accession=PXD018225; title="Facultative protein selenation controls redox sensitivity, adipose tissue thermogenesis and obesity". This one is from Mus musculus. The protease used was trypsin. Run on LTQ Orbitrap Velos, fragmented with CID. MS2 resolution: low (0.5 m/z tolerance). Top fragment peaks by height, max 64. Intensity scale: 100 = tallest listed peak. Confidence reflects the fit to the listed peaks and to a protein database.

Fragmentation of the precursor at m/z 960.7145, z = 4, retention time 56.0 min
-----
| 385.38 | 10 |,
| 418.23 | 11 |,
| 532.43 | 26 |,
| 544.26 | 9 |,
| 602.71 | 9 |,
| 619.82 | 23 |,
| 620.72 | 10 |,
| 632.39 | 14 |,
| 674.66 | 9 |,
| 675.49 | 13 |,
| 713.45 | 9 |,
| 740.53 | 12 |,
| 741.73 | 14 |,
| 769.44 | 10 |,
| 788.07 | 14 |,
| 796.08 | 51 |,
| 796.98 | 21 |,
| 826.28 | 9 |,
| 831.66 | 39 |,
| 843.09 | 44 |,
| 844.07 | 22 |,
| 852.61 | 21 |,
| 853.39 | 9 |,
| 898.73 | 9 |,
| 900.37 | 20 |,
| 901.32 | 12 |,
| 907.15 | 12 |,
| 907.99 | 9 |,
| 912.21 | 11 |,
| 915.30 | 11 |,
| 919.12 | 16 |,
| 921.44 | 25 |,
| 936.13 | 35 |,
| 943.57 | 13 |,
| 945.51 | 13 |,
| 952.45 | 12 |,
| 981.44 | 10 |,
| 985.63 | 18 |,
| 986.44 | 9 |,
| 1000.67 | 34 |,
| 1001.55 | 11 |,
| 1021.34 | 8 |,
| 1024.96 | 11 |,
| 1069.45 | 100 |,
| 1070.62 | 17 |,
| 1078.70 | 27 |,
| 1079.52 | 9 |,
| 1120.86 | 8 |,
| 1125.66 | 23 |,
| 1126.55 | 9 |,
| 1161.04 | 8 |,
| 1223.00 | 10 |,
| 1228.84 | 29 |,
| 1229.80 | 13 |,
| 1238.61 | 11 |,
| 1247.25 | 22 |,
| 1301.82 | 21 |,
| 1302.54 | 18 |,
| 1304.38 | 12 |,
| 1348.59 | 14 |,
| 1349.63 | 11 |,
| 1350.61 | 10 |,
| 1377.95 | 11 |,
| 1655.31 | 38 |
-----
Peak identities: 532.43 y2 +K[+229.1629]R, 1238.61 y9, 619.82 y9++, 843.09 y13++, 936.13 y15++ +AD, 1000.67 y16++ +E, 1125.66 y18++ +IH, 831.66 y20+++ +NQ, 1304.38 y21++ +D, 1377.95 y22++ +F, 632.39 b4, 769.44 b5 +H, 385.38 b5++, 1348.59 b9, 796.08 b11++ +NQ, 852.61 b12++ +I, 985.63 b14++ +HE, 1021.34 b15++ +A, 1078.70 b16++ +D, 1301.82 b20++, 900.37 b6 or y14++, 1069.45 y17++ or b16-H2O++, 1349.63 b9 iso1
Plausible peptides:
  [+229.1629]-MTVAHMWFDNQIHEADTTEDQSGATFDK[+229.1629]R - near certain, 99%
Modified residues: a TMT 6/10/11-plex tag on the N-terminus and a TMT 6/10/11-plex tag on K28 | Formula: C160[13C]8H253N43[15N]2O54S2 | Monoisotopic mass: 3838.8085 Da | Error: +5.3 ppm